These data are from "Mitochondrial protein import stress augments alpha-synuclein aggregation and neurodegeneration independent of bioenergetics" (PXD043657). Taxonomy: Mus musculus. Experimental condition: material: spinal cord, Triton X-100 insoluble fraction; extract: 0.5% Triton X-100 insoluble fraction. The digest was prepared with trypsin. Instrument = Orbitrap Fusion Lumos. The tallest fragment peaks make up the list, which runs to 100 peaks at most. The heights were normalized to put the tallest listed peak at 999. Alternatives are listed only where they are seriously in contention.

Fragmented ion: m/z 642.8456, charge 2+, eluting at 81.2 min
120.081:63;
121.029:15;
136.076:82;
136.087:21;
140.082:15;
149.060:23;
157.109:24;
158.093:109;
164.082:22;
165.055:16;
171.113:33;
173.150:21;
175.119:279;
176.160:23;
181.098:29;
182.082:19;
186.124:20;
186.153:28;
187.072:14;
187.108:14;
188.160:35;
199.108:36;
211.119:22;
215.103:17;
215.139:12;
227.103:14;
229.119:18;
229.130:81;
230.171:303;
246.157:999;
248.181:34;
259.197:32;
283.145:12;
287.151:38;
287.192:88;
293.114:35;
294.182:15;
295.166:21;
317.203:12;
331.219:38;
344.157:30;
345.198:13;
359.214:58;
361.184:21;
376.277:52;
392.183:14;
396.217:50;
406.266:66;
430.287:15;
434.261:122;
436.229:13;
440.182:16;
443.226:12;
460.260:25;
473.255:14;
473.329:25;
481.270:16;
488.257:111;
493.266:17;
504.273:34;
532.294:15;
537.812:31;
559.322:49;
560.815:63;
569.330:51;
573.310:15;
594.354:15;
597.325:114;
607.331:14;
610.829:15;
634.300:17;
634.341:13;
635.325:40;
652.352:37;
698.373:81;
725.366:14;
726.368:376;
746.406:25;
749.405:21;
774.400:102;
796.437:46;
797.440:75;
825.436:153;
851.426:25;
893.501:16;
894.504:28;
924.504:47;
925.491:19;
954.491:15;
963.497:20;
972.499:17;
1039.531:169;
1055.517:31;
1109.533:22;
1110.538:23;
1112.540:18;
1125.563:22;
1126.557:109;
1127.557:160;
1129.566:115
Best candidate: (tmt)-GFYEVVDAR [99%]
PTMs: a TMT 6/10/11-plex tag on the N-terminus; Elemental formula: C56[13C]4H90N13[15N]O17; Monoisotopic mass: 1283.6713 Da; Backbone bonds with an ion: 8 of 8; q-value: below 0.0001; Source protein: E3 ubiquitin-protein ligase HECW2 (Hecw2, Q6I6G8); Position in protein: 1434-1442; Taxon: Mus musculus; Residues whose order the peaks leave open: none
Peak annotations:
* 175.12 = y1
* 246.16 = y2
* 361.18 = y3
* 559.32 = y5
* 851.43 = y7
* 287.19 = b1
* 434.26 = b2
* 597.33 = b3
* 726.37 = b4
* 825.44 = b5
* 924.50 = b6
* 1039.53 = b7
* 157.11 = y1-H2O
* 158.09 = y1-NH3
* 229.13 = y2-NH3
* 344.16 = y3-NH3
* 443.23 = y4-NH3
* 259.20 = a1
* 406.27 = a2
* 569.33 = a3
* 698.37 = a4
* 797.44 = a5
* 187.07 = internal DA
* 187.11 = internal VD-CO
* 215.10 = internal VD
* 229.12 = internal EV
* 293.11 = internal YE
* 392.18 = internal YEV
* 440.18 = internal FYE
* 120.08 = immonium F
* 136.08 = immonium Y
* 230.17 = cleaved tag